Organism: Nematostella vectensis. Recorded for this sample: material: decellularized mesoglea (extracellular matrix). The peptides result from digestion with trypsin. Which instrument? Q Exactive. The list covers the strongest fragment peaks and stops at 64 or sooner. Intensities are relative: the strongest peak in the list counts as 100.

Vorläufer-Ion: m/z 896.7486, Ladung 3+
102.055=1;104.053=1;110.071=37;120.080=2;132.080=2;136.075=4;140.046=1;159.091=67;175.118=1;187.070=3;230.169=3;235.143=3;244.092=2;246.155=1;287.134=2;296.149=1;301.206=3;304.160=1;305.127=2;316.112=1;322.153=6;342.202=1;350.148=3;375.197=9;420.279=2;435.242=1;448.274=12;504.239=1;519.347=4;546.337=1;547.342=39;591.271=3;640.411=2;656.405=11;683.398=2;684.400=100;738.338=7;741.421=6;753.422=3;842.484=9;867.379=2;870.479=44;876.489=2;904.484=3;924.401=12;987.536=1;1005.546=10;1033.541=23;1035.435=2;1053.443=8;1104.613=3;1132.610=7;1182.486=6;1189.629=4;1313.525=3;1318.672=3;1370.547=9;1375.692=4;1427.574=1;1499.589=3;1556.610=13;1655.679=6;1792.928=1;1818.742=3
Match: [TMT6plex]-AFVHWYVGEGMEEGEFSEARE
ID confidence: 0.99
PTMs: a TMT 6/10/11-plex tag on the N-terminus
Formula: C118[13C]4H171N28[15N]O38S
Theoretical neutral mass: 2687.2165 Da
Precursor mass error: +2.8 ppm
Cleavages seen: 19 of 20
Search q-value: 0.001
Fragment ions:
  304.160 y(2)
  375.197 y(3)
  504.239 y(4)
  591.271 y(5)
  738.338 y(6)
  867.379 y(7)
  924.401 y(8)
  1053.443 y(9)
  1182.486 y(10)
  1313.525 y(11)
  1370.547 y(12)
  1499.589 y(13)
  1556.610 y(14)
  1655.679 y(15)
  1818.742 y(16)
  301.206 b(1)
  448.274 b(2)
  547.342 b(3)
  684.400 b(4)
  870.479 b(5)
  1033.541 b(6)
  1132.610 b(7)
  1189.629 b(8)
  1318.672 b(9)
  1375.692 b(10)
  287.134 y(2)-17
  1035.435 y(9)-18
  420.279 a(2)
  519.347 a(3)
  656.405 a(4)
  842.484 a(5)
  1005.546 a(6)
  1104.613 a(7)
  187.070 internal-GE
  244.092 internal-GEG
  316.112 internal-EEG
  322.153 internal-WY-28
  350.148 internal-WY
  102.055 E immonium
  104.053 M immonium
  110.071 H immonium
  120.080 F immonium
  136.075 Y immonium
  159.091 W immonium
  230.169 intact tag